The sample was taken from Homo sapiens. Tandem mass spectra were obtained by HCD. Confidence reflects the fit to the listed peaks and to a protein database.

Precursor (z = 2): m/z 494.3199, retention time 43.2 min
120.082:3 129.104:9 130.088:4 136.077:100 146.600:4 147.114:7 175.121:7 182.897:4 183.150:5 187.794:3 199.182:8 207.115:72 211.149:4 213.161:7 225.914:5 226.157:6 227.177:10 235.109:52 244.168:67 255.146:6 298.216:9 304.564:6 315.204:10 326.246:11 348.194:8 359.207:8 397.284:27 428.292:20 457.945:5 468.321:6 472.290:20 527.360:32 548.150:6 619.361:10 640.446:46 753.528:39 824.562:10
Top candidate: YAILVLAPK, 0.99
PTMs: none
Monoisotopic mass: 986.6165 Da
Error: +8.9 ppm
Cleavages seen: 8 of 8
Protein match: Phytanoyl-CoA hydroxylase-interacting protein (PHYHIP, Q92561)
Location: 234-242
Taxon: Homo sapiens
Stretches of unproven order: none
Annotated peaks: 129.104 is y1-H2O; 130.088 is y1-NH3; 136.077 is immonium Y; 147.114 is y1; 199.182 is int(IL-CO); 207.115 is a2; 213.161 is int(LV); 226.157 is y2-H2O; 227.177 is int(IL); 235.109 is b2; 244.168 is y2; 298.216 is int(AIL); 315.204 is y3; 326.246 is int(ILV); 348.194 is b3; 397.284 is int(AILV); 428.292 is y4; 527.360 is y5; 640.446 is y6; 753.528 is y7; 824.562 is y8